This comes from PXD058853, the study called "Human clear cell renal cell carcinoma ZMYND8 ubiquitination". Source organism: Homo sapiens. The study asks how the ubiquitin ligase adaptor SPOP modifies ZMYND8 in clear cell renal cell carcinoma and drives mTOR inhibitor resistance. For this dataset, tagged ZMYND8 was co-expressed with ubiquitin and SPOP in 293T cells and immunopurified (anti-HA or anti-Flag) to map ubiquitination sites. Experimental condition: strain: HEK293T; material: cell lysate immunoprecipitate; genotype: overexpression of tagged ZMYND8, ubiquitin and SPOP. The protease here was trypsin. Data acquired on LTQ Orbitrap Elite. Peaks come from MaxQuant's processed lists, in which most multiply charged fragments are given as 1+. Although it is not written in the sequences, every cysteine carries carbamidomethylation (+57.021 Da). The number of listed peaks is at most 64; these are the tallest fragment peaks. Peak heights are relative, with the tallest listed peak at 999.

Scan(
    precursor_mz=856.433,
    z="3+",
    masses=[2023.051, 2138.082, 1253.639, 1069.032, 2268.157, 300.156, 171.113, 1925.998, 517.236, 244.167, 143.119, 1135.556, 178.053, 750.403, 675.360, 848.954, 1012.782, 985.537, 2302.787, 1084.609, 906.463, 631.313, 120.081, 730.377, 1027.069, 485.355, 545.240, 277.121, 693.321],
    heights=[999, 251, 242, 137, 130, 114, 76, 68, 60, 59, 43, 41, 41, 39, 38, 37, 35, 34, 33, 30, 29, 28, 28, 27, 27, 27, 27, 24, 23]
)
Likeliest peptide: VAEMNPNVNVFVPPRDGFSGPAPR (confidence 90%)
Matched intensity: 63%
Cleavages seen: 5 of 23
Specificity: one end was not made by the enzyme
Order not shown by the fragments: V1-A2, M4-N5, N7-V12, P13-R24
Labelled peaks:
mz,ion
120.081,imm F
143.119,a_2
171.113,b_2
300.156,b_3
545.240,b_5
1253.639,y_12
1925.998,y_18
2023.051,y_19
2268.157,y_21